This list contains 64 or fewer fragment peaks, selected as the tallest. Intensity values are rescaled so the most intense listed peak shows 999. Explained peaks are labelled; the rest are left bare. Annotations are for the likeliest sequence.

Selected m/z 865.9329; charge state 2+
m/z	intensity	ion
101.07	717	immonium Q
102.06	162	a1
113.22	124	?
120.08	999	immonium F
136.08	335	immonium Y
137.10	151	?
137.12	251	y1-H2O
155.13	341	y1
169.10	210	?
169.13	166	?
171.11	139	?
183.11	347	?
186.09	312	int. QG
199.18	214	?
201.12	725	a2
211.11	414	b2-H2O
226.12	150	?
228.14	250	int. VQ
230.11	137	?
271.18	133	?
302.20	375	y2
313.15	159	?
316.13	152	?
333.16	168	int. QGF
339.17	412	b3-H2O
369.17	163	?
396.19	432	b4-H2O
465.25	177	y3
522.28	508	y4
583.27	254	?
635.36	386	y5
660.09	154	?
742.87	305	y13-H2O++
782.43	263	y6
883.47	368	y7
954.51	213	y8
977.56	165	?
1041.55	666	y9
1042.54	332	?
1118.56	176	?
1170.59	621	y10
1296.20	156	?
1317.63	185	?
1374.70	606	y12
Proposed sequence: EVQGFESATFLGYFK[Label:13C(6)15N(2)] - very strong
Mods: a heavy SILAC label on K15
Calculated mass: 1729.8443 Da
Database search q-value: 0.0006
Measured neutral mass: 1729.851 Da

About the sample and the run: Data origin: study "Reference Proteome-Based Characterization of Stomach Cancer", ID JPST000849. The sample under study is from Homo sapiens. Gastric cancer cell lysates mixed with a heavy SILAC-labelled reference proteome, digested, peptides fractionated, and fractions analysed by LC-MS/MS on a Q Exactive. Recorded for this sample: strain: SNU-1; material: cells; health: stomach cancer; fraction: fraction 7. For digestion, trypsin was used. Fragment spectra were generated by HCD and measured on Q Exactive.